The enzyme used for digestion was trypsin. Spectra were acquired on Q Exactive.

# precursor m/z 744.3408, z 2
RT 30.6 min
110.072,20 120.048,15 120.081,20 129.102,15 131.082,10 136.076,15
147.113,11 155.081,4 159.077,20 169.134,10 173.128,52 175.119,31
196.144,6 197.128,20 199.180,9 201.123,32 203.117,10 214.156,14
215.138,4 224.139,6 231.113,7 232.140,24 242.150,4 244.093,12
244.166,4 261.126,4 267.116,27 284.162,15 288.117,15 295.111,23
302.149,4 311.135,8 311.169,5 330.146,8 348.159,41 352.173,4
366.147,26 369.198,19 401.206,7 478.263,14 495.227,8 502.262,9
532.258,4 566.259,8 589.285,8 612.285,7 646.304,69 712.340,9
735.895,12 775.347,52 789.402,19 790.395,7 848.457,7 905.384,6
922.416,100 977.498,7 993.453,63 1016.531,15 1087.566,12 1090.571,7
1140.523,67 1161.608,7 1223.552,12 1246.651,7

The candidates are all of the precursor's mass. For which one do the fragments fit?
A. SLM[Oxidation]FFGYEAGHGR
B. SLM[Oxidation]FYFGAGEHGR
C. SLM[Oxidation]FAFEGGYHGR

SLM[Oxidation]FAFEGGYHGR, candidate C. Per candidate, the matched b and y ions number 8 for A, 8 for B and 14 for C.

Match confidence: high
Peak annotations:
110.07  imm. H
120.08  imm. F
136.08  imm. Y
173.13  a(2)
175.12  y(1)
201.12  b(2)
232.14  y(2)
244.09  int EGG
261.13  int LM[Oxidation]
267.12  int M[Oxidation]F-28
284.16  b(3)-64
295.11  int M[Oxidation]F
330.15  b(3)-18
348.16  b(3)
352.17  y(3)-17
366.15  int M[Oxidation]FA
369.20  y(3)
495.23  b(4)
502.26  b(5)-64
532.26  y(4)
566.26  b(5)
589.29  y(5)
646.30  y(6)
712.34  p-64^2+
775.35  y(7)
905.38  y(8)-17
922.42  y(8)
993.45  y(9)
1140.52  y(10)
1223.55  y(11)-64